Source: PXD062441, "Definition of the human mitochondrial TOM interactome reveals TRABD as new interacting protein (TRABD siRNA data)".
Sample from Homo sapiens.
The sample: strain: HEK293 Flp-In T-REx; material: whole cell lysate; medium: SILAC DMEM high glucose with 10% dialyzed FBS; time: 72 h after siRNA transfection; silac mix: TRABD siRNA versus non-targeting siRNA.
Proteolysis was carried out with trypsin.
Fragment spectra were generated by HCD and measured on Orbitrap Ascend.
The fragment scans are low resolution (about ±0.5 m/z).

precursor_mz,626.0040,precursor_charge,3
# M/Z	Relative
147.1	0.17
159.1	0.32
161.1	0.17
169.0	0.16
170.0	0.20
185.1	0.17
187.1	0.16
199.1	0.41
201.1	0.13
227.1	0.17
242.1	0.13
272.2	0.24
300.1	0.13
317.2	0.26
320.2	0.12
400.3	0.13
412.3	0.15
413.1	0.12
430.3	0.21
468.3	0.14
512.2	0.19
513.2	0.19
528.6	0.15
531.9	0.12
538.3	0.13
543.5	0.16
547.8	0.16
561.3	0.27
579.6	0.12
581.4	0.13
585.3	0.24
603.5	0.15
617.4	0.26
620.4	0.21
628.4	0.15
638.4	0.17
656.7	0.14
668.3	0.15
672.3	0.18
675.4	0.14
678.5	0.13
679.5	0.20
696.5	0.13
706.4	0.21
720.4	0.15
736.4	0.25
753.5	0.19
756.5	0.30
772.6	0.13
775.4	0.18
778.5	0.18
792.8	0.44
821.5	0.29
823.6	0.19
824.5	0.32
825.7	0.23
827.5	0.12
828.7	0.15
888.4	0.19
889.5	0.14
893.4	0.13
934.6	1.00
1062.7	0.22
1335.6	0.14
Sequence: ILGSGISSSSVLHGM(cam)VFK (0.55); else ILGSGISSSSVLH(cam)GMVFK (0.15)
The peaks do not settle the modification site.
Explained peaks for the leading candidate: 147.1 -> y1, 638.4 -> y5, 775.4 -> y6, 888.4 -> y7, 1335.6 -> y12, 668.3 -> y12^2, 753.5 -> y14^2, 531.9 -> y15^3, 227.1 -> b2, 628.4 -> b7, 199.1 -> a2, 400.3 -> a5, 581.4 -> y4 or y10^2